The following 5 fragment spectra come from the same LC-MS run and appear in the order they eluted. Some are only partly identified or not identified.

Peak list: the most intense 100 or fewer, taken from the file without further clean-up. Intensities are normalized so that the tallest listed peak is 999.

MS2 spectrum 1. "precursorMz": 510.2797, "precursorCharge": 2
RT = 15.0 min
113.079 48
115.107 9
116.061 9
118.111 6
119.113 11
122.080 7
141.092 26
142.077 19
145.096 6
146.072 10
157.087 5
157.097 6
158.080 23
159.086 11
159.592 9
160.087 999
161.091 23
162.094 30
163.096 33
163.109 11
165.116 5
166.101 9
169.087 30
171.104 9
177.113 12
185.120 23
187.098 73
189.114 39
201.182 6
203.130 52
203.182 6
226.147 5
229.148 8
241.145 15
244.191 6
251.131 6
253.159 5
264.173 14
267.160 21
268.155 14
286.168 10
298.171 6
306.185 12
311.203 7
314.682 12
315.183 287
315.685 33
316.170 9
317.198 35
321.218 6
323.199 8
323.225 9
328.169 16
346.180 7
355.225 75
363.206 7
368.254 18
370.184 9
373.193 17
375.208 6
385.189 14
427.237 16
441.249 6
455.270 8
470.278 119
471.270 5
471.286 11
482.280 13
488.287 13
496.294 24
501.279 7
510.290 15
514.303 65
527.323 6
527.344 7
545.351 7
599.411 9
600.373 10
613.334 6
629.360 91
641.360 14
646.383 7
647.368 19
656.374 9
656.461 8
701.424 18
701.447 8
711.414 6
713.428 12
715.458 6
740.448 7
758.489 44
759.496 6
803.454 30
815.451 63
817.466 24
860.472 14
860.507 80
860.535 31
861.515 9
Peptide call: no peptide assigned

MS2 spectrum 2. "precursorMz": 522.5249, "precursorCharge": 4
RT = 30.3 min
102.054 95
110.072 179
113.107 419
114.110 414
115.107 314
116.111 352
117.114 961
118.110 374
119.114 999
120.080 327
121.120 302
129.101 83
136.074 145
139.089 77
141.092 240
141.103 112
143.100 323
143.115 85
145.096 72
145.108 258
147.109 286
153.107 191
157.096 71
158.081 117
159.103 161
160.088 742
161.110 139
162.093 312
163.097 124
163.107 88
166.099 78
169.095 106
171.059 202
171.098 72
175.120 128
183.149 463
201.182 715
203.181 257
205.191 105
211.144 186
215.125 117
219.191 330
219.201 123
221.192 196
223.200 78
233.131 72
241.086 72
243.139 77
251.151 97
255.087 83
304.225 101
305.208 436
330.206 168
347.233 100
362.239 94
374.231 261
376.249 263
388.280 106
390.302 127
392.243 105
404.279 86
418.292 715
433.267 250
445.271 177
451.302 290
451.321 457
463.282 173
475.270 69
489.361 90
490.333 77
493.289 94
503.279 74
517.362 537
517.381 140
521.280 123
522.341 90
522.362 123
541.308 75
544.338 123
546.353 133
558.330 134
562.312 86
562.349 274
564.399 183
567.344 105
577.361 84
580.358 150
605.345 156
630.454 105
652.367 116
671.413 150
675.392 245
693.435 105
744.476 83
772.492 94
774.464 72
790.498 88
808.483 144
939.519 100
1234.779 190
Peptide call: (itraq8)-SELEEQQMHLNVGLR
Confidence in the match: leaning, 65%
Peak assignments:
175.12: y1 +R
558.33: y5
671.41: y6 +L
808.48: y7 +H
939.52: y8 +M
392.24: b1 +(itraq8)-S
541.31: y5-NH3
503.28: b2-H2O
493.29: a2
102.05: immonium E
110.07: immonium H
113.11: reporter ion
114.11: reporter ion
115.11: reporter ion
116.11: reporter ion
117.11: reporter ion
118.11: reporter ion
119.11: reporter ion
121.12: reporter ion

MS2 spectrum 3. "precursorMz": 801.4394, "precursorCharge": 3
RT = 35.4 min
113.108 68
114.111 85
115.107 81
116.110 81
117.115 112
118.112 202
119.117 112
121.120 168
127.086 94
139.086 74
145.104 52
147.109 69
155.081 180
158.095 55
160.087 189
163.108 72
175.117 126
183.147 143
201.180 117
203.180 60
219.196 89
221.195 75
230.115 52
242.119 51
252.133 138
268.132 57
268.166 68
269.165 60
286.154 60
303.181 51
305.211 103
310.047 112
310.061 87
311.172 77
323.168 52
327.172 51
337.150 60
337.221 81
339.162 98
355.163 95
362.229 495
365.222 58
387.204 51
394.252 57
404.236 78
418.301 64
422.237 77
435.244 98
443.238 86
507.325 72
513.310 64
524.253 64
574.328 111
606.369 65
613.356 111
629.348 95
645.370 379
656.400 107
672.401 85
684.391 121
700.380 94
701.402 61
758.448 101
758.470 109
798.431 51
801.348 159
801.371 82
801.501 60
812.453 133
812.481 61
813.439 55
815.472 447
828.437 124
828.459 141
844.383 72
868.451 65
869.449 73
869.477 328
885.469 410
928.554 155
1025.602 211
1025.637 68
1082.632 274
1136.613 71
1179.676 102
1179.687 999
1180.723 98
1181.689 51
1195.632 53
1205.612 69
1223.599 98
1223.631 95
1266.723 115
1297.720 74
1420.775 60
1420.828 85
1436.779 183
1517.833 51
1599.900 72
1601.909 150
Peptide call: unknown

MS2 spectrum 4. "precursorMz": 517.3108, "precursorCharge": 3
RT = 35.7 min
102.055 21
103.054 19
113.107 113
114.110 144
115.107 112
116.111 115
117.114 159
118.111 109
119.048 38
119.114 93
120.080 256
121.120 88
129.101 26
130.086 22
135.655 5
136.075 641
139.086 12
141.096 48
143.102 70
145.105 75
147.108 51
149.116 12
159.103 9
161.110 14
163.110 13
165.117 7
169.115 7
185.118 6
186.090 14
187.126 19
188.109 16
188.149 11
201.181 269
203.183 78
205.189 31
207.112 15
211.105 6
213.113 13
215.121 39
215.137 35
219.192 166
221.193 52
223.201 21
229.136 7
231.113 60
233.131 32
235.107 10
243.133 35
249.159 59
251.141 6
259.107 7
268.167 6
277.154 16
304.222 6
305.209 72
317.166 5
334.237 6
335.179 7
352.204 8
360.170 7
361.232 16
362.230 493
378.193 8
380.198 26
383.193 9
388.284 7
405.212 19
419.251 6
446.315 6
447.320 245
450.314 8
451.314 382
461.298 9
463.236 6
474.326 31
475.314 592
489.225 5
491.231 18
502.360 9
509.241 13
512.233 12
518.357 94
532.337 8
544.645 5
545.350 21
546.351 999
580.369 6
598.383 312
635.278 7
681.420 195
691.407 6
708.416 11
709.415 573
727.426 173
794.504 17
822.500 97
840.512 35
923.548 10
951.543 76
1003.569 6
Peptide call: none found

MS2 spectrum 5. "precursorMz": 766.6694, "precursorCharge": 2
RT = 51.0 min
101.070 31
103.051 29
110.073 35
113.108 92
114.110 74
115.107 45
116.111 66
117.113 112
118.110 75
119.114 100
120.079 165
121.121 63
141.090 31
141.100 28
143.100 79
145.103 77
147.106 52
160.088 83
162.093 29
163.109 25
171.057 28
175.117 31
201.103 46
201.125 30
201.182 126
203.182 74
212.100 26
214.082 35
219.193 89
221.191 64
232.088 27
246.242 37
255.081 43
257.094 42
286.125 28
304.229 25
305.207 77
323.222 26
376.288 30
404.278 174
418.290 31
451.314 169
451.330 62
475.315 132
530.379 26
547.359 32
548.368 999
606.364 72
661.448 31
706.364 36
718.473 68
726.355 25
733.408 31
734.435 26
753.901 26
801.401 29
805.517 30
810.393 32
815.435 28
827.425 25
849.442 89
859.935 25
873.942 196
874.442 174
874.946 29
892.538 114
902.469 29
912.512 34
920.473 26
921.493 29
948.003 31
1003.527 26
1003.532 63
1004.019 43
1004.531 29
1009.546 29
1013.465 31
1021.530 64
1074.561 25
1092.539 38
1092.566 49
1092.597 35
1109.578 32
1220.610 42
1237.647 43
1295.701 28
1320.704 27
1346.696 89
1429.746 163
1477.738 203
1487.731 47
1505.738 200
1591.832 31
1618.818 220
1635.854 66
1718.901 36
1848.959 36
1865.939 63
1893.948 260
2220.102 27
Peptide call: no peptide assigned

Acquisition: Source species: Mus musculus. The sample: material: cultured fibroblast cells; time: 24 h treatment; medium: DMEM with 10% fetal bovine serum; mixed in run: normal NIH-3T3 and Ras-transformed NIH-3T3 cells treated with vehicle (DMSO), geldanamycin, PU-H71 or pochoxime A. For digestion, trypsin was used. MS used: TripleTOF 5600.